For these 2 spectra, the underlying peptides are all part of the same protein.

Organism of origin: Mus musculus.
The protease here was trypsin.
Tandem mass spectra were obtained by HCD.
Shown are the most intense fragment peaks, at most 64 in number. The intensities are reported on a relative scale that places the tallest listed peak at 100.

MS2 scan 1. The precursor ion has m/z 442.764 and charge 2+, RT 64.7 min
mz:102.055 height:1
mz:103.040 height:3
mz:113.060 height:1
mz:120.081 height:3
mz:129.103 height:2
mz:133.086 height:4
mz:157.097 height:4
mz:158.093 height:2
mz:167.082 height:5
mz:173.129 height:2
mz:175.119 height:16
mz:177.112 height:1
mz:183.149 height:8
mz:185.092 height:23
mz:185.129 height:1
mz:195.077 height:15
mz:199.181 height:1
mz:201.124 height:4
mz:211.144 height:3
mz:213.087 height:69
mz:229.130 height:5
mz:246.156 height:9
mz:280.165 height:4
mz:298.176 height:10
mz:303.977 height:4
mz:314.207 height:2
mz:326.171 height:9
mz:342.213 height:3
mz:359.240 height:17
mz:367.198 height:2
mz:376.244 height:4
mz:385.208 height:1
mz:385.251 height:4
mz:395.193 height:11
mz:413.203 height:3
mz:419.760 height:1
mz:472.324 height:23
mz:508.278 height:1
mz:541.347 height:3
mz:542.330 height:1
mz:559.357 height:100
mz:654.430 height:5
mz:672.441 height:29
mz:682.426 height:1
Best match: [Formyl]-SPLSLIAR
Reliability: strong, 90%
Matched peaks: 158.093 is y1-NH3, 173.129 is internal LS-CO, 175.119 is y1, 183.149 is internal PL-CO, 185.092 is a2, 185.129 is internal IA, 195.077 is b2-H2O, 201.124 is internal LS, 211.144 is internal PL, 213.087 is b2, 229.130 is y2-NH3, 246.156 is y2, 298.176 is a3, 314.207 is internal LSL, 326.171 is b3, 342.213 is y3-NH3, 359.240 is y3, 376.244 is y7-H2O++, 385.208 is a4, 385.251 is y7++, 395.193 is b4-H2O, 413.203 is b4, 472.324 is y4, 508.278 is b5-H2O, 541.347 is y5-H2O, 542.330 is y5-NH3, 559.357 is y5, 654.430 is y6-H2O, 672.441 is y6

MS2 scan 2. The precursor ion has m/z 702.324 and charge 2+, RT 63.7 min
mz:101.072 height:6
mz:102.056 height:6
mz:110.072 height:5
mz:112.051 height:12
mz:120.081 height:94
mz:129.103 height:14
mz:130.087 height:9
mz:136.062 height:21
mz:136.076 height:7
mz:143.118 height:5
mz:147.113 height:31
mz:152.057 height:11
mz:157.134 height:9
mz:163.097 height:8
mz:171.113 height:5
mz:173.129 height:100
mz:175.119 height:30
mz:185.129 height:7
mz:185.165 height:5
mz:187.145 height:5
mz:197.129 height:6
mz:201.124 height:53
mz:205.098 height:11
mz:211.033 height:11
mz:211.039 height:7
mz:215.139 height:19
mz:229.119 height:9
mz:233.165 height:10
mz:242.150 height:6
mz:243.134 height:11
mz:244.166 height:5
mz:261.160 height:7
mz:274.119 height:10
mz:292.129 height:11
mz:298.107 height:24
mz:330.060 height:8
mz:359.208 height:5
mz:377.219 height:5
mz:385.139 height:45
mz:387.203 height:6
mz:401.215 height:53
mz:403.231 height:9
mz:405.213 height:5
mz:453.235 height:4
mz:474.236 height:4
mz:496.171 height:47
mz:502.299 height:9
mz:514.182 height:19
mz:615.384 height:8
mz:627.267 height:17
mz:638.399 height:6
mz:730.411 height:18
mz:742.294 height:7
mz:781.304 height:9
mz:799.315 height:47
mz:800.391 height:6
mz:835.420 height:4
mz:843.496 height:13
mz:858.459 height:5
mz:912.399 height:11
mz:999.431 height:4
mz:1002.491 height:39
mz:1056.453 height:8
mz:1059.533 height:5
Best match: SLFGSIGDIESC[Trioxidation]K
Reliability: strong, 90%
Matched peaks: 102.056 is imm. E, 120.081 is imm. F, 129.103 is y1-H2O, 130.087 is y1-NH3, 143.118 is internal IG-CO, 147.113 is y1, 171.113 is internal IG, 173.129 is a2, 201.124 is b2, 205.098 is internal FG, 215.139 is internal IE-CO, 229.119 is internal DI, 233.165 is internal LF-CO, 243.134 is internal IE, 261.160 is internal LF, 274.119 is internal FGS-H2O, 292.129 is internal FGS, 298.107 is y2, 377.219 is a4, 385.139 is y3, 387.203 is b4-H2O, 405.213 is b4, 474.236 is b5-H2O, 496.171 is y4-H2O, 514.182 is y4, 627.267 is y5, 742.294 is y6, 781.304 is y7-H2O, 799.315 is y7, 912.399 is y8, 999.431 is y9, 1056.453 is y10

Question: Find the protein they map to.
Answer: ELAV-like protein 3 (Elavl3, Q60900).

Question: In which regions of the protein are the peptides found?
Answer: SLFGSIGDIESCK (57-69), SPLSLIAR (251-258).

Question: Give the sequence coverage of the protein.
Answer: Of the 367 residues in the protein, the peptides cover 21, or 6%.